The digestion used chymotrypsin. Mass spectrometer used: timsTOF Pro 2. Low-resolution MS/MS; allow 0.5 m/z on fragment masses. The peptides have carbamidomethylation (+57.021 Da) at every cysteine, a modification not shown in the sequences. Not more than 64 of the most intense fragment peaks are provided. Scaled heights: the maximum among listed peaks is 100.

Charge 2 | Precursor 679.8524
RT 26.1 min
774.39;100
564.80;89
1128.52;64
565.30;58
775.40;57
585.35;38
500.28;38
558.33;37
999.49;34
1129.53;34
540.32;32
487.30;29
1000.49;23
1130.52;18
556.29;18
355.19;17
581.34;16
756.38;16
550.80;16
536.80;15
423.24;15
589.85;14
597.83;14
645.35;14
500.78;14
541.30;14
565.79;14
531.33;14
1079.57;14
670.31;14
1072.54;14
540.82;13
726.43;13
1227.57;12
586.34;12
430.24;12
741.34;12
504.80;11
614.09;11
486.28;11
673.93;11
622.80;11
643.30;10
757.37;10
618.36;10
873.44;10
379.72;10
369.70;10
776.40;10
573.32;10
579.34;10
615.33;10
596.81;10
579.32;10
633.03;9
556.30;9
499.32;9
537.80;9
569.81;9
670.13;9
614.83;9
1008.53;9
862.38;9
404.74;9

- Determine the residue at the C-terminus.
  Leucine or isoleucine, L/I.

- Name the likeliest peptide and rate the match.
  KMNLASEPQEVL
Assignment confidence: secure

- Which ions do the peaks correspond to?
  585.35  y5
487.30  b4
558.33  b5 +A
645.35  b6 +S
774.39  b7 +E
999.49  b9 +PQ
500.28  b9++
1128.52  b10 +E
564.80  b10++
1227.57  b11 +V
540.32  b5-H2O
756.38  b7-H2O
586.34  y5 M+1
775.40  b7 M+1
1000.49  b9 M+1
1129.53  b10 M+1

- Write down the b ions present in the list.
  b4, b5, b6, b7, b9, b10 and b11.